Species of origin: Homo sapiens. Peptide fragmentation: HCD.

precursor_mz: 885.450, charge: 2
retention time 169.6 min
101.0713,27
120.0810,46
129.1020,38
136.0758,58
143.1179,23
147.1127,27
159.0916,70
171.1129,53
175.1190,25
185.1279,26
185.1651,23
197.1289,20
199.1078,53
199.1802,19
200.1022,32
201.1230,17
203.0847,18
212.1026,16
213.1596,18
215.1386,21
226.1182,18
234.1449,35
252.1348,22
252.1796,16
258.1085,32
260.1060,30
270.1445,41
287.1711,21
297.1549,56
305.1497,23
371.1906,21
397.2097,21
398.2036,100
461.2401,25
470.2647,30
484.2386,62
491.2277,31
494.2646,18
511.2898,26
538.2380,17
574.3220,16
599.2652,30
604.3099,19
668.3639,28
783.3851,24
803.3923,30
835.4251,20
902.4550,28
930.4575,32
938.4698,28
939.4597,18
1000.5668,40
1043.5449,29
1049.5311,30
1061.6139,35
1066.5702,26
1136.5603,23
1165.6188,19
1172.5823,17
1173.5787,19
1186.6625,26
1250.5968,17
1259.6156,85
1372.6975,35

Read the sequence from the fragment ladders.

A precursor at m/z 885.450 with charge 2+ means a neutral mass of 1768.885 Da.

y ions, from the C-terminus, starting at water plus a proton (19.018):
y1 147.1127: +128.0949 = K
y2 234.1449: +87.0322 = S
y3 397.2097: +163.0648 = Y
y4 484.2386: +87.0289 = S
y6 668.3639: +184.1253 = possibly A + L/I
y7 783.3851: +115.0212 = D
y8 930.4575: +147.0724 = F
y9 1043.5449: +113.0874 = L/I
y10 1172.5823: +129.0374 = E
y11 1259.6156: +87.0333 = S
y12 1372.6975: +113.0819 = L/I
From the last y ion up to MH+: 397.20 = unidentified residues

b-ion series, N-terminus onward, starting at 1.007 (a proton):
b2 199.1078: +198.1005 = possibly P + T
b3 270.1445: +71.0367 = A
b4 398.2036: +128.0591 = Q
b5 511.2898: +113.0862 = L/I
b 1173.5787: +662.2889 = unidentified residues

Joining the ladders at b 1173.5787 and y 668.3639: 71.04 = A
Joining the ladders at b 1173.5787 and y 484.2386: 113.08 = L/I

The steps fix <198.1005>AQLSELFDALSYSK, where a mass stands for residues that they leave open. I and L are not distinguished.

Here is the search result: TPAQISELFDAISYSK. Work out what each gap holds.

Gap 198.1005 -> TP (198.100)
Total: 1768.888 Da calculated, 1768.885 Da from the precursor.

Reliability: confident
Fragment matches:
101.07 imm(Q)
120.08 imm(F)
129.10 y1-H2O
136.08 imm(Y)
147.11 y1
171.11 a2
185.13 int. AI
199.11 b2
200.10 int. AQ
201.12 int. IS
234.14 y2
252.13 b3-H2O
270.14 b3
297.15 int. PAQ
397.21 y3
398.20 b4
484.24 y4
494.26 b5-NH3
511.29 b5
668.36 y6
783.39 y7
930.46 y8
1043.54 y9
1172.58 y10
1173.58 b11
1259.62 y11
1372.70 y12